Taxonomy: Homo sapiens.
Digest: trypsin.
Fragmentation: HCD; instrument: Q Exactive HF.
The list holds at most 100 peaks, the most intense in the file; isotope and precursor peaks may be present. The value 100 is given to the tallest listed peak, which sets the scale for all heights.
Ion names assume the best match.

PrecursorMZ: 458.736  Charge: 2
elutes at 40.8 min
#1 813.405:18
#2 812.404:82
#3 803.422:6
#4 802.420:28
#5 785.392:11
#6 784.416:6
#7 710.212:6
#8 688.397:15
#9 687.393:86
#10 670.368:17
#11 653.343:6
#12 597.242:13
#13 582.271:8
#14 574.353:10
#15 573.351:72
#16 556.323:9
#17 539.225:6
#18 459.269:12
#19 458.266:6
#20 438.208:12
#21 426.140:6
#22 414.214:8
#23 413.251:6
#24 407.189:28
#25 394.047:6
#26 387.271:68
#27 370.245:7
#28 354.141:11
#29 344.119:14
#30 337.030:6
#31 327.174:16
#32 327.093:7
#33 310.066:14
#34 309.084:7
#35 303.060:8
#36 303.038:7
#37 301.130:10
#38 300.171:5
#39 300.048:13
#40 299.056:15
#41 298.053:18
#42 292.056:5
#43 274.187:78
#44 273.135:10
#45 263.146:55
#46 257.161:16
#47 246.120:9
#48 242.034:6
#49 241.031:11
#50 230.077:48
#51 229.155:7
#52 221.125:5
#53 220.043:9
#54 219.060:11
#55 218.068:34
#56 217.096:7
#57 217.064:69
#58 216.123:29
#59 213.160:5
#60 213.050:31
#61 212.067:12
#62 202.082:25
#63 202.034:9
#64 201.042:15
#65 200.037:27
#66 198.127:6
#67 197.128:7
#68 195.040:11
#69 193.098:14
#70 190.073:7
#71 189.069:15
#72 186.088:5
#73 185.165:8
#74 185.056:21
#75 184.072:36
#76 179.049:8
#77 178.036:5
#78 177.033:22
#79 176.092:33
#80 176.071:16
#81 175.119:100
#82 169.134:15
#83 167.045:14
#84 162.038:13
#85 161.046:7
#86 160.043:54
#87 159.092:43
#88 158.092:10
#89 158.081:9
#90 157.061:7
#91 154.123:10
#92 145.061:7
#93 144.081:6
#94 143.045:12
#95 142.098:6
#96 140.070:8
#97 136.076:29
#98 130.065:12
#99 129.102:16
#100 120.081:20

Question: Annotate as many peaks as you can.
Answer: 158.09 is y1-NH3, 159.09 is immonium W, 175.12 is y1, 202.08 is a2, 212.07 is b2-H2O, 213.05 is b2-NH3, 230.08 is b2, 257.16 is y2-NH3, 274.19 is y2, 327.09 is b3-NH3, 344.12 is b3, 370.25 is y3-NH3, 387.27 is y3, 414.21 is int(NWL), 556.32 is y4-NH3, 573.35 is y4, 574.35 is y4 M+1, 670.37 is y5-NH3, 687.39 is y5, 688.40 is y5 M+1, 784.42 is y6-H2O, 785.39 is y6-NH3, 802.42 is y6, 803.42 is y6 M+1

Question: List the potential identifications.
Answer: NDNWLVR 99%

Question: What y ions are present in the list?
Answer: y1, y2, y3, y4, y5 and y6.